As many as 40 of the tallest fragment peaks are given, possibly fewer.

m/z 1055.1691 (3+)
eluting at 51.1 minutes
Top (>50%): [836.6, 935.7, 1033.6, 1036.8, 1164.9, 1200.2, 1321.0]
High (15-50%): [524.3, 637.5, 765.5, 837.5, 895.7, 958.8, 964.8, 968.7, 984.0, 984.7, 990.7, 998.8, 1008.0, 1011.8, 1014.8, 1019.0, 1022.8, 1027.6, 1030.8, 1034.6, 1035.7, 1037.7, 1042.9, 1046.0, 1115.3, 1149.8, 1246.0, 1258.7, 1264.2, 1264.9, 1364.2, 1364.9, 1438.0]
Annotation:
y4 524.3
y5 +L 637.5
y6 +Q 765.5
y7 +A 836.6
y8 +V 935.7
y10 +TL 1149.8
y22++ 1246.0
b9 1258.7
b16++ 958.8
b17++ +V 1008.0
b19++ +TL 1115.3
b20++ +V 1164.9
b21++ +A 1200.2
b22++ +Q 1264.2
b23++ +L 1321.0
b24++ +S 1364.2
b25++ +M[+15.9949] 1438.0
First choice: LYFLHYEYEPAADSTDVTLVAQLSM[+15.9949]DR
Certainty: probable
Molecular formula: C142H211N33O47S; Backbone bonds with an ion: 11 of 26; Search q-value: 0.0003; Measured neutral mass: 3162.485 Da; Peptide ends: one end was not made by the enzyme

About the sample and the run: The peptide ions were fragmented by CID; the mass spectrometer was Orbitrap Fusion ETD. Fragment masses are of low resolution, good to about 0.5 m/z. Sample: chemically synthesised peptides.